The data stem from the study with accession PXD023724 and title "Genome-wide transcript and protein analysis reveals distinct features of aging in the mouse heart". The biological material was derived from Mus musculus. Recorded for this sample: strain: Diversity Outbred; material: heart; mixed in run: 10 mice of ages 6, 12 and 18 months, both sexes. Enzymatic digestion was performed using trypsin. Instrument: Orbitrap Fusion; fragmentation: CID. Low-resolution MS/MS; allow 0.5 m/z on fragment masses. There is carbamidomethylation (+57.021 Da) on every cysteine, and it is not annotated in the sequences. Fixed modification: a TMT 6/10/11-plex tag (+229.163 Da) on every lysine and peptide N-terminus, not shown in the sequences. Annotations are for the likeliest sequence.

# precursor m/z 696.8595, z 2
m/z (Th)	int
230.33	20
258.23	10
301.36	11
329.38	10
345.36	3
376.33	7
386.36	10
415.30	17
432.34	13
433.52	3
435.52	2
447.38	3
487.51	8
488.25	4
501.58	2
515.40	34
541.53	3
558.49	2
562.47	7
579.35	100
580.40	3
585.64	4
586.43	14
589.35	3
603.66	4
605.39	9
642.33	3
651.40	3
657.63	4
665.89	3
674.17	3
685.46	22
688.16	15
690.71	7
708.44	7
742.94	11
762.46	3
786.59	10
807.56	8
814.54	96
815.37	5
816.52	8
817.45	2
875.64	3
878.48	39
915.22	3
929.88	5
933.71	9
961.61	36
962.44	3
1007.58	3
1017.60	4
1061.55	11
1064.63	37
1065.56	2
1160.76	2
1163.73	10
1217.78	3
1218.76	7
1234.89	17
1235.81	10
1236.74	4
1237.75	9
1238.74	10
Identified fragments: 432.34 y3 +PCR, 579.35 y4 +F, 708.44 y5 +E, 807.56 y6 +V, 878.48 y7 +A, 1007.58 y8 +E, 1064.63 y9 +G, 329.38 b1 +V, 386.36 b2 +G, 515.40 b3 +E, 586.43 b4 +A, 685.46 b5 +V, 814.54 b6 +E, 961.61 b7 +F, 1218.76 b9 +PC, 415.30 y3-NH3, 301.36 a1, 487.51 a3, 558.49 a4, 786.59 a6, 688.16 prec-H2O^2+, 433.52 y3 isotope, 580.40 y4 isotope, 815.37 b6 isotope, 962.44 b7 isotope, 1065.56 y9 isotope
Sequence: VGEAVEFPCR (secure, 99%)
Mods: only the fixed ones
Molecular formula: C58[13C]4H98N15[15N]O18S
Precursor error: -1.9 ppm
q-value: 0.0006
Order not fixed by the main ion series: P8-C9